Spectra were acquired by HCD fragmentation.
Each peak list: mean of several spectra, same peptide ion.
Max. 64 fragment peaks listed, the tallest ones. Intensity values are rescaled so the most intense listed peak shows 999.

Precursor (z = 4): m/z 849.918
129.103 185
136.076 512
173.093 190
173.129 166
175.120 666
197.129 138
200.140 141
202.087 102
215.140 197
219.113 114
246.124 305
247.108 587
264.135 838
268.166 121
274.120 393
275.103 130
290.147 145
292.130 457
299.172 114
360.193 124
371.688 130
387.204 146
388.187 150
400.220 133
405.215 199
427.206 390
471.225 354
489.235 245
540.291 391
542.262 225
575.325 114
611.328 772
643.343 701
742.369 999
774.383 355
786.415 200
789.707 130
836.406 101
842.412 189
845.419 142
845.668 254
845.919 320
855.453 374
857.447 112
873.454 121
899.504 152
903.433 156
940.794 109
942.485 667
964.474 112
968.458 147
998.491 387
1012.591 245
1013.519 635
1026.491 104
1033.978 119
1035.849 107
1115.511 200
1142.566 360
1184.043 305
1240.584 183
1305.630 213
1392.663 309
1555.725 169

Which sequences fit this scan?
QYITALNIIHYMHDKYSYEASLMALHDR
Match confidence: 99%
Other contenders: none

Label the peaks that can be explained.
{"136.08": "immonium Y", "173.09": "internal TA", "175.12": "y1", "197.13": "internal IT-H2O", "215.14": "internal IT", "264.14": "a2", "274.12": "b2-H2O", "275.10": "b2-NH3", "290.15": "y2", "292.13": "b2", "299.17": "internal ALN", "371.69": "y6++", "387.20": "b3-H2O", "388.19": "b3-NH3", "400.22": "internal TALN", "405.22": "b3", "427.21": "y3", "489.24": "b4-NH3", "540.29": "y4", "542.26": "internal KYSY", "575.33": "b10-H2O++", "611.33": "y5", "742.37": "y6", "786.42": "b7-H2O", "842.41": "y14++", "845.42": "prec-H2O++++", "845.67": "prec-NH3++++", "845.92": "prec-NH3++++ isotope", "855.45": "y7", "899.50": "b8-H2O", "940.79": "y23+++", "942.49": "y8", "964.47": "y24+++", "968.46": "y16++", "1012.59": "b9-H2O", "1013.52": "y9", "1033.98": "y17++", "1035.85": "y26+++", "1115.51": "y18++", "1142.57": "y10", "1184.04": "y19++", "1240.58": "y20++", "1305.63": "y11", "1392.66": "y12", "1555.73": "y13"}

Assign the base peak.
Peak at m/z 742.369, assigned y6: the last 6 residues (MALHDR), charge 1+.